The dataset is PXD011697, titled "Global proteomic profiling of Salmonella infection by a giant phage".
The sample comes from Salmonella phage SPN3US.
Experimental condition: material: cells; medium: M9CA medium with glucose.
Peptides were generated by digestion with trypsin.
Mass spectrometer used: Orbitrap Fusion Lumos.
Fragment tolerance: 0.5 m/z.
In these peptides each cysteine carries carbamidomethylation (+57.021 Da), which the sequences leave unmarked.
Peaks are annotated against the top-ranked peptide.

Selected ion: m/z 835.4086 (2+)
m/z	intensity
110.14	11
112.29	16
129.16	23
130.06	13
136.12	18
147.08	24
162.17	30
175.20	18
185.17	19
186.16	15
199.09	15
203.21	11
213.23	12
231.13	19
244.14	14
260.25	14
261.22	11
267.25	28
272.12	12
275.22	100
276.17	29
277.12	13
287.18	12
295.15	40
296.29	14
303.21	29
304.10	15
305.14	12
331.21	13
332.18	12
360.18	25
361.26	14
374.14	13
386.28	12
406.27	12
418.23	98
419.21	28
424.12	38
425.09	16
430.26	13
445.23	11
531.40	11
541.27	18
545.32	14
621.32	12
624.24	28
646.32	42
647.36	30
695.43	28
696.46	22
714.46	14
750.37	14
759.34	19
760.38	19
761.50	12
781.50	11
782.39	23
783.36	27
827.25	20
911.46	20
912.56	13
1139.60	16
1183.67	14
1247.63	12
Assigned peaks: 147.08 = y(1), 541.27 = y(4), 695.43 = y(6), 782.39 = y(7), 911.46 = y(8), 1139.60 = y(10), 303.21 = b(2), 418.23 = b(3), 531.40 = b(4), 646.32 = b(5), 759.34 = b(6), 129.16 = y(1)-H2O, 275.22 = y(2) or a(2), 110.14 = immonium H, 136.12 = immonium Y, 419.21 = b(3) isotope, 912.56 = y(8) isotope
Rank 1: (+26.02)-LYDLDIESPGHEQK (0.90)
Mods: an acetaldehyde adduct on the N-terminus | Measured neutral mass: 1668.803 Da | Order not fixed by the main ion series: L1-Y2, P9-G10, H11-Q13